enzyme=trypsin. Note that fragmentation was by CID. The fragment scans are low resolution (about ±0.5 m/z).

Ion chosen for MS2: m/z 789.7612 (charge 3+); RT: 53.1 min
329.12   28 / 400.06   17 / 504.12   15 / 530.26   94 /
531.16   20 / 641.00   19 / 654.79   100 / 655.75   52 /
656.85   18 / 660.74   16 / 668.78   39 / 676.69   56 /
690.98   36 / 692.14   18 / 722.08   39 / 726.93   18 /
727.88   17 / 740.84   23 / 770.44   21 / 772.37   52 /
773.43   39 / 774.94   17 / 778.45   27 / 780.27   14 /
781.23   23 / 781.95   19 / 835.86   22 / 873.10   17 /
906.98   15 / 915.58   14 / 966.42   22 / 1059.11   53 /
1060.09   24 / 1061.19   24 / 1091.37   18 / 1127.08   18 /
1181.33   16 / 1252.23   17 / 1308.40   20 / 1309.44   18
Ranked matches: {"KIPIGPPPPPSGGLPGTLN(+0.98)SDQAR": "less likely, 30%", "KIPIGPPPPPSGGLPGTLNSDQ(+0.98)AR": "less likely, 10%", "another sequence or form": "about even, 60%"}
The peaks do not settle the modification site.
Assigned peaks (first sequence): 530.26 -> y10²⁺ | 654.79 -> b14²⁺ | 690.98 -> y6 | 692.14 -> y6 13C | 966.42 -> a10 | 1059.11 -> y10 | 1060.09 -> y10 13C | 1061.19 -> b22²⁺ | 1308.40 -> b14 | 1309.44 -> b14 13C